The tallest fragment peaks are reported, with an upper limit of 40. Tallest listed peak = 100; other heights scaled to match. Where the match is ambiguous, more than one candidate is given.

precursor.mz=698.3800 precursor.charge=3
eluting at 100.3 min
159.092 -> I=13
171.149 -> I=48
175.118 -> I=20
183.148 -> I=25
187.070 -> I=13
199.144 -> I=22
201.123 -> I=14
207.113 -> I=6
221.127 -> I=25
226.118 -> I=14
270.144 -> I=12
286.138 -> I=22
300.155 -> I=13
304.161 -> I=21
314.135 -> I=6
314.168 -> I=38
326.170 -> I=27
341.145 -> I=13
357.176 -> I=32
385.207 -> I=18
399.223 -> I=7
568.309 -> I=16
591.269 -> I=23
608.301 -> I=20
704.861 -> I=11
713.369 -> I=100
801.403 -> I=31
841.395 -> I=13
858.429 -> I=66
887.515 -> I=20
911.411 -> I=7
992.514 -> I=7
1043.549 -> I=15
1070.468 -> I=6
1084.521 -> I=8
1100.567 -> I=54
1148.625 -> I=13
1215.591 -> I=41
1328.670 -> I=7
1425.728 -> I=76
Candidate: VVDALGIPIDGK(+57.02)GPLGTEER
How sure: 90%
Alternative assignments: -
PTMs: carbamidomethylation on K12
Chemical formula: C91H153N25O31
Theoretical neutral mass: 2092.1164 Da
Precursor mass error: +0.8 ppm
Bonds covered: 13 of 19
Measured neutral mass: 2092.118 Da
Order not fixed by the main ion series: L5-I7, P14-L15, G16-E18
Explained peaks: 713.37: y13++, 1425.73: y13, 858.43: y8, 1100.57: y10, 171.15: a2, 1215.59: y11, 314.17: b3, 357.18: internal DALG, 801.40: y7, 326.17: internal PID, 591.27: y5, 199.14: b2, 286.14: internal VDA, 304.16: y2, 608.30: y11++, 175.12: y1, 385.21: b4, 568.31: internal PIDGK(+57.02), 1043.55: y9, 300.16: internal DAL, 187.07: internal DA, 841.40: y8-NH3, 704.86: y13-NH3++, 399.22: internal VDAL, 1328.67: y12

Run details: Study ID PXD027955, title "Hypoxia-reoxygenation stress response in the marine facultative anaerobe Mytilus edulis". The biological material was derived from Mytilus edulis. The sample: material: digestive gland mitochondria; extract: phosphoprotein enrichment; treatment: normoxic control. The digestion used trypsin. Mass spectrometer used: Q Exactive.